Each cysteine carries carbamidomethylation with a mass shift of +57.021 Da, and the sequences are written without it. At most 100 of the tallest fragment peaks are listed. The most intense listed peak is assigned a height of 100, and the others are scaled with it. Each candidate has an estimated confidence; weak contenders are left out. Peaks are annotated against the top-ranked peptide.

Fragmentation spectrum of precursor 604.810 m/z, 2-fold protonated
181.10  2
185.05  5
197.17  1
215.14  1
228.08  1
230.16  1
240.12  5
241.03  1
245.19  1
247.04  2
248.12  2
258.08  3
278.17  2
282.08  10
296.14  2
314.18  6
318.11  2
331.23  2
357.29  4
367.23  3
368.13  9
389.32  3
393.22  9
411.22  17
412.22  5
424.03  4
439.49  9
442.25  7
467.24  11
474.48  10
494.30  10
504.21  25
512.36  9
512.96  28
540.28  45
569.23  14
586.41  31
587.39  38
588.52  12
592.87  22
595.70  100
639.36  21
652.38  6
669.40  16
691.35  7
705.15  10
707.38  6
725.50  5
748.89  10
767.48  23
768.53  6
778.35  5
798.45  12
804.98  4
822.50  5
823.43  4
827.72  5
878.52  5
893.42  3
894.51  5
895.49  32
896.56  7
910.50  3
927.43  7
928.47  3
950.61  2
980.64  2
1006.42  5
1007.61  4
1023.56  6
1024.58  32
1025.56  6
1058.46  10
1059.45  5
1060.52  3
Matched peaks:
m/z 639.36: y5
m/z 767.48: y6
m/z 895.49: y7
m/z 1024.58: y8
m/z 512.96: y8^2+
m/z 185.05: b2
m/z 314.18: b3
m/z 442.25: b4
m/z 494.30: y4-NH3
m/z 878.52: y7-NH3
m/z 296.14: b3-H2O
m/z 798.45: a7
m/z 595.70: prec-H2O^2+
m/z 768.53: y6 isotope
m/z 896.56: y7 isotope
m/z 1025.56: y8 isotope
Top hit: LAEQQQQHAR
Conf.: 90%
Alternative assignments: none in contention
Formula: C49H81N19O17 | Calculated monoisotopic mass: 1207.6058 Da | Explained intensity: 40% | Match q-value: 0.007 | Precursor neutral mass: 1207.605 Da

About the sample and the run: In terms of species, the sample is from Homo sapiens. Experimental condition: strain: Flp-In T-REx 293; material: cells; time: 3 h induction. Digestion protease: trypsin. The spectra were recorded on LTQ Orbitrap Elite. Fragment tolerance: 0.5 m/z.